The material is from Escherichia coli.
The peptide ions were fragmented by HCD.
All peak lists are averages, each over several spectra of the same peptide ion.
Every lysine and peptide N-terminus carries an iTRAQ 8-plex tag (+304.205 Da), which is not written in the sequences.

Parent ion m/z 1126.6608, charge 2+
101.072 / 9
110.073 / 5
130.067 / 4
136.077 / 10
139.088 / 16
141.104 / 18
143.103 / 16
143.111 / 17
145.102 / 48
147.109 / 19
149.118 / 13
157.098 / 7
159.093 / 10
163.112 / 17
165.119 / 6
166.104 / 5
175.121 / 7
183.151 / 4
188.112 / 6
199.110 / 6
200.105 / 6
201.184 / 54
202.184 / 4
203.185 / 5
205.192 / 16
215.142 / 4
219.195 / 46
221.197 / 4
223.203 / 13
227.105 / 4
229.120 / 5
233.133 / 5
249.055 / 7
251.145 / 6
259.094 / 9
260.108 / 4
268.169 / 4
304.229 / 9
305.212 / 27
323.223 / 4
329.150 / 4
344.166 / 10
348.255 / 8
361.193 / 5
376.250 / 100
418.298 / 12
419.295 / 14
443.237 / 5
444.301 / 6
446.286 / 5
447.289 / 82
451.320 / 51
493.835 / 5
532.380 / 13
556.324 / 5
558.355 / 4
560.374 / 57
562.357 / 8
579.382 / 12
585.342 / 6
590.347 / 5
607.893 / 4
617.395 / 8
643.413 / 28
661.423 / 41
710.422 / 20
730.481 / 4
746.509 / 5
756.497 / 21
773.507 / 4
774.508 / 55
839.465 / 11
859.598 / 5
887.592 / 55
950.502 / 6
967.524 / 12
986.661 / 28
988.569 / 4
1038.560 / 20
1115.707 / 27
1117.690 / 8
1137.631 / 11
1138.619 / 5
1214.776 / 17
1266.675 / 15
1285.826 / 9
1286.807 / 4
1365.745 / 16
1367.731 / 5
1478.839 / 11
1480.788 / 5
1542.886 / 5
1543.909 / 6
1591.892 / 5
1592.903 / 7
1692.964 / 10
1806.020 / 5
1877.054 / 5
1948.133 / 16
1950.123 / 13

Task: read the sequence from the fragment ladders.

The precursor at m/z 1126.6608, charge 2+, has a neutral mass of 2251.307 Da.

y ladder, read from the C-terminal end, beginning with water plus a proton (19.018):
y1 451.320: +432.302 = K(+304.21)
y2 579.382: +128.062 = Q
y3 710.422: +131.040 = M
y4 839.465: +129.043 = E
y5 967.524: +128.059 = Q
y6 1038.560: +71.036 = A
y7 1137.631: +99.071 = V
y8 1266.675: +129.044 = E
y9 1365.745: +99.070 = V
y10 1478.839: +113.094 = L/I
y12 1692.964: +214.125 = a gap consistent with L/I + T
End of the y ladder to MH+: 559.35 = a gap of unknown composition

b-ion series, N-terminus onward, starting at 1.007 (a proton):
b1 376.250: +375.243 = A with the terminal +304.21
b2 447.289: +71.039 = A
b3 560.374: +113.085 = L/I
b4 661.423: +101.049 = T
b5 774.508: +113.085 = L/I
b6 887.592: +113.084 = L/I
b7 986.661: +99.069 = V
b8 1115.707: +129.046 = E
b9 1214.776: +99.069 = V

AALTLLVEVAQEMQK, calculated mass 2251.307 Da, is the peptide that was matched. The ladders do not distinguish L from I.

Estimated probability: 99%
Annotated peaks: 376.25 is b1, 447.29 is b2, 560.37 is b3, 774.51 is b5, 887.59 is b6, 451.32 is y1, 661.42 is b4, 643.41 is b4-H2O, 986.66 is b7, 305.21 is whole tag, 1115.71 is b8, 756.50 is b5-H2O, 1038.56 is y6, 710.42 is y3, 1214.78 is b9, 1365.75 is y9, 1266.68 is y8, 419.30 is a2, 532.38 is a3, 579.38 is y2, 967.52 is y5, 1137.63 is y7, 839.47 is y4, 1478.84 is y10, 1692.96 is y12, 101.07 is imm Q, 348.26 is a1, 562.36 is y2-NH3, 950.50 is y5-NH3, 200.11 is internal AQ, 859.60 is a6, 229.12 is internal VE, 746.51 is a5, 1138.62 is y7 M+1, 329.15 is internal AQE, 260.11 is internal MQ, 215.14 is internal LT